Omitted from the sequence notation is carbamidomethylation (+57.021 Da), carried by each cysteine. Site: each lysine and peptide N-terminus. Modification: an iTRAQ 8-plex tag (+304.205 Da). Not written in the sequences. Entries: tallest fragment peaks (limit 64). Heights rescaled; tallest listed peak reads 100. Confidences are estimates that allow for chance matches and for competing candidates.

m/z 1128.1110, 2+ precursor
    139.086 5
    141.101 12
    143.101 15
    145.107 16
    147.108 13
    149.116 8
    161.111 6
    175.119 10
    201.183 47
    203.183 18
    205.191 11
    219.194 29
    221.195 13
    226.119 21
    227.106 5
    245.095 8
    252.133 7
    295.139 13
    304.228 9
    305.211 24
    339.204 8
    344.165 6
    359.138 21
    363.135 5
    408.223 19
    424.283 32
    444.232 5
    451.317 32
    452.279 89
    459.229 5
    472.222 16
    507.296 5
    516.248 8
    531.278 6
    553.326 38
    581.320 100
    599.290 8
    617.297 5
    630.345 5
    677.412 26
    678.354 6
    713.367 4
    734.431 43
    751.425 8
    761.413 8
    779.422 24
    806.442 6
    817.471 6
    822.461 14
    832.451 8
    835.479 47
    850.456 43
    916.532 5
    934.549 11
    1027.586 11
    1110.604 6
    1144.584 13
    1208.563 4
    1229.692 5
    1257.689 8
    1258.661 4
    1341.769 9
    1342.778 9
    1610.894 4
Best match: FEPTAPM(+15.99)NLVTGPEK
Estimated probability: 0.99
Not ruled out: none
Bond coverage: 9 of 14
From protein: Beta-adaptin appendage C-terminal subdomain domain-containing protein (PtAP1/2beta, B7S4C6)
Location: 643-657
Precursor neutral mass: 2254.207 Da
Residues whose order the peaks leave open: P3-T4, P6-L9, P13-E14
Peak identities:
    139.086 5 none
    141.101 12 none
    143.101 15 none
    145.107 16 none
    147.108 13 none
    149.116 8 none
    161.111 6 none
    175.119 10 none
    201.183 47 none
    203.183 18 none
    205.191 11 none
    219.194 29 none
    221.195 13 none
    226.119 21 none
    227.106 5 none
    245.095 8 PM(+15.99) internal
    252.133 7 none
    295.139 13 none
    304.228 9 none
    305.211 24 tag ion
    339.204 8 none
    344.165 6 none
    359.138 21 PM(+15.99)N internal
    363.135 5 none
    408.223 19 none
    424.283 32 a1
    444.232 5 none
    451.317 32 y1
    452.279 89 b1
    459.229 5 none
    472.222 16 PM(+15.99)NL internal
    507.296 5 none
    516.248 8 none
    531.278 6 none
    553.326 38 a2
    581.320 100 b2
    599.290 8 none
    617.297 5 none
    630.345 5 none
    677.412 26 y3
    678.354 6 none
    713.367 4 none
    734.431 43 y4
    751.425 8 a4
    761.413 8 b4-H2O
    779.422 24 b4
    806.442 6 none
    817.471 6 y5-H2O
    822.461 14 a5
    832.451 8 b5-H2O
    835.479 47 y5
    850.456 43 b5
    916.532 5 y6-H2O
    934.549 11 y6
    1027.586 11 none
    1110.604 6 none
    1144.584 13 b8-CH4SO
    1208.563 4 none
    1229.692 5 none
    1257.689 8 none
    1258.661 4 none
    1341.769 9 y10-CH4SO
    1342.778 9 y10-CH4SO isotope
    1610.894 4 y13-CH4SO

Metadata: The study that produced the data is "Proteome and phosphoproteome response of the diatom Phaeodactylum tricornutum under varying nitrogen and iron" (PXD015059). This one is from Phaeodactylum tricornutum. Recorded for this sample: material: cells. For digestion, trypsin was used. Spectra from LTQ Orbitrap Velos.